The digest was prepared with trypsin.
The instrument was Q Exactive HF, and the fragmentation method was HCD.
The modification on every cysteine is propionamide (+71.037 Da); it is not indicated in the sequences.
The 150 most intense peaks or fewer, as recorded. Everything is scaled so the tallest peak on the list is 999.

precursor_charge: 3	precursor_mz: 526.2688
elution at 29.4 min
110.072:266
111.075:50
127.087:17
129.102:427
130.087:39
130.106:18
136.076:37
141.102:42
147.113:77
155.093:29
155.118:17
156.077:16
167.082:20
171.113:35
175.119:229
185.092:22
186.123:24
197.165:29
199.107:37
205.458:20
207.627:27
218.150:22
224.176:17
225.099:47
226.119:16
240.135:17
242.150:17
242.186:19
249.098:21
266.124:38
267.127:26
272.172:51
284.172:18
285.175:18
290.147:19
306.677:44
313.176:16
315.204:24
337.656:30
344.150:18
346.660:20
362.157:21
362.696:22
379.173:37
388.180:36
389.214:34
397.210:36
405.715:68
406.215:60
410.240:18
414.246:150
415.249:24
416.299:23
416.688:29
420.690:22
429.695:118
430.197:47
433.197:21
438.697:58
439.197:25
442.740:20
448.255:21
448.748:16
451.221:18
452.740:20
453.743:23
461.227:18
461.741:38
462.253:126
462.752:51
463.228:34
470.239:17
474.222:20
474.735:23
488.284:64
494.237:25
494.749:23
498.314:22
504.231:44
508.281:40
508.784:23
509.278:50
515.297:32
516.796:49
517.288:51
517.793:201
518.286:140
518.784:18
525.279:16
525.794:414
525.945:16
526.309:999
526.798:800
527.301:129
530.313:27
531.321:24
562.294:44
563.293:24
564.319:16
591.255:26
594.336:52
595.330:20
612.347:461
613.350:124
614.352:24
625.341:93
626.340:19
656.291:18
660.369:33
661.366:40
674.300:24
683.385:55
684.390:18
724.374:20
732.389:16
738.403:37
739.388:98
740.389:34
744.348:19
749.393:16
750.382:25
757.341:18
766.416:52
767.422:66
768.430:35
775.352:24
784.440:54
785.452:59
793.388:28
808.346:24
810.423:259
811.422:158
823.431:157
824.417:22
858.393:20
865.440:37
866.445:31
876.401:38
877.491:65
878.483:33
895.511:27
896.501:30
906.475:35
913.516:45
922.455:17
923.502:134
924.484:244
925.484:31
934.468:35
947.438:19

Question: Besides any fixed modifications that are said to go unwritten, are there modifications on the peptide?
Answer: No modifications to list.

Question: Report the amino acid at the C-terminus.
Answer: Arginine (R)

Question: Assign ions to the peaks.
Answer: 175.119 -> y1 +R; 414.246 -> y4 +PAA; 207.627 -> y4^2; 515.297 -> y5 +T; 612.347 -> y6 +P; 306.677 -> y6^2; 683.385 -> y7 +A; 784.440 -> y8 +T; 225.099 -> b2 +SH; 362.157 -> b3 +H; 433.197 -> b4 +A; 504.231 -> b5 +A; 346.660 -> b7^2 +ST; 594.336 -> y6-18; 766.416 -> y8-18; 344.150 -> b3-18; 674.300 -> b7-18; 337.656 -> b7-18^2; 775.352 -> b8-18; 388.180 -> b8-18^2; 876.401 -> b9-18; 438.697 -> b9-18^2; 947.438 -> b10-18; 474.222 -> b10-18^2; 240.135 -> int(PAA); 110.072 -> immonium H; 111.075 -> immonium H M+1; 415.249 -> y4 M+1; 439.197 -> b9-18^2 M+1; 613.350 -> y6 M+1; 614.352 -> y6 M+2; 684.390 -> y7 M+1

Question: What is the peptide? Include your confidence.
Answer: {"SHHAASTTTAPTPAAR": "very high"}

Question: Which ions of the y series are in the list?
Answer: y1, y4, y5, y6, y7 and y8.

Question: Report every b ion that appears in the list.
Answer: b2, b3, b4, b5 and b7.

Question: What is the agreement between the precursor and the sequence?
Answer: Calc. m/z 526.2657, error +5.8 ppm.